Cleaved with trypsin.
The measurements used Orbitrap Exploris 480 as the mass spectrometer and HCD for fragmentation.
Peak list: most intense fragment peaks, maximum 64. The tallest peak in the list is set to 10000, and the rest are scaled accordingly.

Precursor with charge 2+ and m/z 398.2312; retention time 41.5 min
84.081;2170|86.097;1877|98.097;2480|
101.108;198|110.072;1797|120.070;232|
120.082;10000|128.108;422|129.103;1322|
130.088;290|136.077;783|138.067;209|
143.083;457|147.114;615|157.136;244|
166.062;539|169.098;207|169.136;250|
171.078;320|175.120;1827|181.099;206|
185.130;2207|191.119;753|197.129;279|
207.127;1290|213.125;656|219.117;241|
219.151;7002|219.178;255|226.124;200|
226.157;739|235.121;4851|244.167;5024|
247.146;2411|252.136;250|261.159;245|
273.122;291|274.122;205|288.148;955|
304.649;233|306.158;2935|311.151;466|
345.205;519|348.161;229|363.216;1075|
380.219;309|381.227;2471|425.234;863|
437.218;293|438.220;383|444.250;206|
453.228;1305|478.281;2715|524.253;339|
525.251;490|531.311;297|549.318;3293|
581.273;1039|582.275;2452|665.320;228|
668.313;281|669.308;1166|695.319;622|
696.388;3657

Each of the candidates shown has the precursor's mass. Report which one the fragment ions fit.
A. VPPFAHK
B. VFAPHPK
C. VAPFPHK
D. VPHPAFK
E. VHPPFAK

VFAPHPK, candidate B.

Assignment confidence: very strong, 99%
Fragment ions:
84.08,imm. K-NH3
101.11,imm. K
110.07,imm. H
120.08,imm. F
129.10,y1-H2O
130.09,y1-NH3
147.11,y1
169.10,int AP
191.12,int FA-CO
207.13,int PH-CO
219.12,int FA
219.15,a2
226.16,y2-H2O
235.12,int PH
244.17,y2
247.15,b2
306.16,int APH
363.22,y3-H2O
381.23,y3
453.23,int FAPH
478.28,y4
549.32,y5
696.39,y6